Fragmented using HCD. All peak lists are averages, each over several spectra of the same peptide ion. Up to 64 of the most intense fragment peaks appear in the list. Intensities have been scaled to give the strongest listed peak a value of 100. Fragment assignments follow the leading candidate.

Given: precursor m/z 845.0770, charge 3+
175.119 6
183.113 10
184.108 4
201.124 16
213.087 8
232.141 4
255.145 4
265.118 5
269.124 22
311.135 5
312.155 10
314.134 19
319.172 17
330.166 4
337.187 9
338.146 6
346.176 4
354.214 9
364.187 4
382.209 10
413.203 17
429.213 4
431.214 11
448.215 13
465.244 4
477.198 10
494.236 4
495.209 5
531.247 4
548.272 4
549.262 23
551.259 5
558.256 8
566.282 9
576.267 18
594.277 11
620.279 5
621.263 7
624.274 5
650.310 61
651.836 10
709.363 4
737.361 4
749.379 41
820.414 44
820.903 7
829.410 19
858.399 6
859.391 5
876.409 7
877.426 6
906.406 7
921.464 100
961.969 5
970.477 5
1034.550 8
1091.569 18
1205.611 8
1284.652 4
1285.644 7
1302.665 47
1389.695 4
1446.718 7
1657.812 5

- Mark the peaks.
  921.464 is y9, 650.310 is y6, 1302.665 is y13, 820.414 is y8, 749.379 is y7, 549.262 is y5, 269.124 is PNG internal, 829.410 is y17++, 1091.569 is y11, 576.267 is b5-H2O, 413.203 is b4-H2O, 319.172 is y3, 201.124 is b2, 448.215 is y4, 431.214 is b4, 594.277 is b5, 651.836 is y13++, 183.113 is b2-H2O, 382.209 is PNGI internal, 312.155 is b3-H2O, 566.282 is a5, 1205.611 is y12, 1034.550 is y10, 1446.718 is y15, 876.409 is b8, 820.903 is y17-NH3++, 1285.644 is y13-NH3, 175.119 is y1, 858.399 is b8-H2O, 877.426 is y18-H2O++, 970.477 is y20++, 859.391 is b8-NH3, 551.259 is PANPNG internal, 1657.812 is y17, 961.969 is y20-NH3++, 265.118 is TY internal, 495.209 is TETY internal, 494.236 is PANPN internal, 531.247 is y5-H2O, 232.141 is y2, 330.166 is b3, 1389.695 is y14, 1284.652 is y13-H2O

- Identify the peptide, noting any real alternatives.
  VTETYPANPNGSPNGITAVTTESGR
Confidence: 0.99
Also possible: none

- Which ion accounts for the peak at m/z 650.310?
  The peak at m/z 650.310 belongs to y6, i.e. the last 6 residues (TTESGR), charge 1+.

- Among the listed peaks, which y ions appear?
  y1, y2, y3, y4, y5, y6, y7, y8, y9, y10, y11, y12, y13, y14, y15, y17 and y20.